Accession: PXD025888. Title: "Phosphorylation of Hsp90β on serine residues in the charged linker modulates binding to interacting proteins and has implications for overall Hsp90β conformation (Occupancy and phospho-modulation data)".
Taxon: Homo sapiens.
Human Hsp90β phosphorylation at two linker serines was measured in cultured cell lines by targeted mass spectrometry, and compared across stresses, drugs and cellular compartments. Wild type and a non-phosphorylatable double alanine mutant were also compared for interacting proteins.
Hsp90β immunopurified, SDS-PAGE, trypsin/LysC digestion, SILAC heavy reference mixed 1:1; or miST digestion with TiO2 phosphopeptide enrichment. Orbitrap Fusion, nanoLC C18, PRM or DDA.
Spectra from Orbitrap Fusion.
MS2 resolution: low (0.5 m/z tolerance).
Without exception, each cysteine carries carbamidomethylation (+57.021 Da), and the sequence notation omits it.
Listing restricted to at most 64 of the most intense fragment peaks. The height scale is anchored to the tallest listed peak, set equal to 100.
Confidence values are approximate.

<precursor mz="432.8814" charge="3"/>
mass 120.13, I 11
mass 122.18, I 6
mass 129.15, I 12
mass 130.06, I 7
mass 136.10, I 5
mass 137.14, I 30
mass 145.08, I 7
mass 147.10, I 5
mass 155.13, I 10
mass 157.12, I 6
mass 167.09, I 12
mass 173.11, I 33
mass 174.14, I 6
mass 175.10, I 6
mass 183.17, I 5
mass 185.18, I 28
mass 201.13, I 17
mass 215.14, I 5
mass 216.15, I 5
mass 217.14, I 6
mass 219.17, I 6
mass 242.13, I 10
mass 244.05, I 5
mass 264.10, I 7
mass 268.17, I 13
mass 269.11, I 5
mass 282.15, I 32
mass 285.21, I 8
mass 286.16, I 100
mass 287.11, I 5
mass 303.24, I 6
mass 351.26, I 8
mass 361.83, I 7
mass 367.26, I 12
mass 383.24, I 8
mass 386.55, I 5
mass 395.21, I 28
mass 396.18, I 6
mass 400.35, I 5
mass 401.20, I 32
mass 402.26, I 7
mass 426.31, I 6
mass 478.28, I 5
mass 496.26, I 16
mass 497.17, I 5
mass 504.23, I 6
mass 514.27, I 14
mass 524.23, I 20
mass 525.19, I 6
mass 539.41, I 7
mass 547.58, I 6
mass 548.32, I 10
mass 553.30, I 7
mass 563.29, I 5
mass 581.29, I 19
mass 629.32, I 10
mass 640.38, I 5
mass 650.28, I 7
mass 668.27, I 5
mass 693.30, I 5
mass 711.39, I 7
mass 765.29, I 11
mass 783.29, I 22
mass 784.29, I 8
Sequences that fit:
- R(+10)DLEGSDIDTR(+10): 0.99
Mods: a heavy SILAC label on R1 and a heavy SILAC label on R11 | Elemental formula: C38[13C]12H85N9[15N]8O22 | Calculated mass: 1295.6220 Da | Precursor error: +0.3 ppm | Explained intensity: 60% | Cleavages seen: 9 of 10 | Organism: Homo sapiens
Marked peaks: 185.18 = y1 +R(+10), 286.16 = y2 +T, 401.20 = y3 +D, 201.13 = y3^2, 514.27 = y4 +I, 629.32 = y5 +D, 282.15 = b2 +R(+10)D, 395.21 = b3 +L, 524.23 = b4 +E, 581.29 = b5 +G, 668.27 = b6 +S, 783.29 = b7 +D, 167.09 = y1-H2O, 268.17 = y2-H2O, 264.10 = b2-H2O, 563.29 = b5-H2O, 650.28 = b6-H2O, 765.29 = b7-H2O, 367.26 = a3, 383.24 = b7-H2O^2 or y3-H2O, 496.26 = y4-H2O or a4, 396.18 = b3 13C, 402.26 = y3 13C, 525.19 = b4 13C, 784.29 = b7 13C